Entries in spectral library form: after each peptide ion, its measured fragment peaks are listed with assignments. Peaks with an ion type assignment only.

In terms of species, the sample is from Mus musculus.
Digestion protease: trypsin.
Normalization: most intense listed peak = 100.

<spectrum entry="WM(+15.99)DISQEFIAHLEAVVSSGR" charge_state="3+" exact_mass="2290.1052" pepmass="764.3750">
<masses>159.092 865.448 804.420 1125.600 917.505 1054.565 979.503 120.081 675.380 110.072 527.786 505.273 334.122 449.149 406.204 921.990 173.128 1238.685 757.903 201.123 813.415 693.382 604.340 345.141 1053.017 270.123 216.098 563.310</masses>
<heights>100 67 65 60 53 51 47 36 33 32 26 25 23 20 20 20 19 18 18 18 18 17 16 14 14 13 12 12</heights>
<ion>"immonium W" "y16^2" "y8" "y11" "y9" "y10" "y18^2" "immonium F" "y7" "immonium H" "y10^2" "y5" "b2" "b3" "y4" "y17^2" "int IS-CO" "y12" "y14^2" "int IS" "y15-NH3^2" "y13^2" "y6" "int SQE" "y19^2" "b2-CH4SO" "int SQ" "y11^2"</ion>
</spectrum>
Est. probability: 99%

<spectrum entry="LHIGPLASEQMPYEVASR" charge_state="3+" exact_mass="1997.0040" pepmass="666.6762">
<masses>821.414 411.211 1046.561 561.298 724.362 702.432 136.076 952.456 432.255 104.053 201.123 175.119 102.055 110.072 217.081 251.150 157.133 185.128 229.119 631.393 789.464 101.071 771.453 918.509 1177.608 364.234 333.188 345.140 199.071</masses>
<heights>100 28 18 17 16 15 14 14 12 11 11 11 11 10 10 10 9 9 9 8 8 7 7 7 7 6 6 6 6</heights>
<ion>"y7" "y7^2" "b10" "y5" "y6" "b7" "immonium Y" "y8" "y4" "immonium M" "int EV-CO" "y1" "immonium E" "immonium H" "int SE" "b2" "int LA-CO" "int LA" "int EV" "b6" "b8" "immonium Q" "b8-H2O" "b9" "b11" "b3" "y3" "int SEQ" "int SE-H2O"</ion>
</spectrum>
Est. probability: 99%

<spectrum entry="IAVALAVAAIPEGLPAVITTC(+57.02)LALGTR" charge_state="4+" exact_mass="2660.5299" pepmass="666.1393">
<masses>1372.762 284.124 992.518 517.309 355.234 397.208 539.356 790.423 891.470 709.461 333.188 1105.604 638.425 780.495 630.394 446.273 185.128 268.165 169.097 227.102 565.294 381.250 157.133 175.120 284.196 884.987 242.150 199.107</masses>
<heights>100 77 75 58 57 57 52 49 47 45 45 43 37 36 35 33 30 29 29 28 26 18 17 17 16 15 14 14</heights>
<ion>"y13" "int PEG" "y9" "y5" "b4" "int IPEG" "b6" "y7" "y8" "b8" "y3" "y10" "b7" "b9" "y6" "y4" "b2" "int GLP" "int PA" "int PE" "int PEGLPA" "int LPAV" "a2" "y1" "b3" "y17^2" "int AVA" "int PE-CO"</ion>
</spectrum>
Est. probability: 99%

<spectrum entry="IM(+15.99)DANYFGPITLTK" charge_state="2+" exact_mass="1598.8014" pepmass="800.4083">
<masses>729.451 136.076 876.518 261.126 376.154 462.293 1340.690 1339.689 263.070 248.160 129.102 1039.583 1153.626 672.430 147.113 197.128 334.107 361.244 447.191 544.205 233.128 1224.656 120.081 130.087</masses>
<heights>100 92 89 71 70 61 48 47 46 41 40 39 38 34 33 29 29 28 25 19 18 18 16 15</heights>
<ion>"y7" "immonium Y" "y8" "b2" "b3" "y4" "y12 isotope" "y12" "int M(+15.99)D" "y2" "y1-H2O" "y9" "y10" "y6" "y1" "b2-CH4SO" "int M(+15.99)DA" "y3" "b4" "b5-NH3" "a2" "y11" "immonium F" "y1-NH3"</ion>
</spectrum>
Est. probability: 99%

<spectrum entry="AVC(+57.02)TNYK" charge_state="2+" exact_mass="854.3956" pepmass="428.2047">
<masses>143.118 685.296 129.102 136.076 147.113 171.112 376.126 525.267 130.086 310.176 133.043 424.217</masses>
<heights>100 76 63 25 19 18 16 15 14 13 12 11</heights>
<ion>"a2" "y5" "y1-H2O" "immonium Y" "y1" "b2" "int C(+57.02)TN" "y4" "y1-NH3" "y2" "immonium C(cam)" "y3"</ion>
</spectrum>
Est. probability: 99%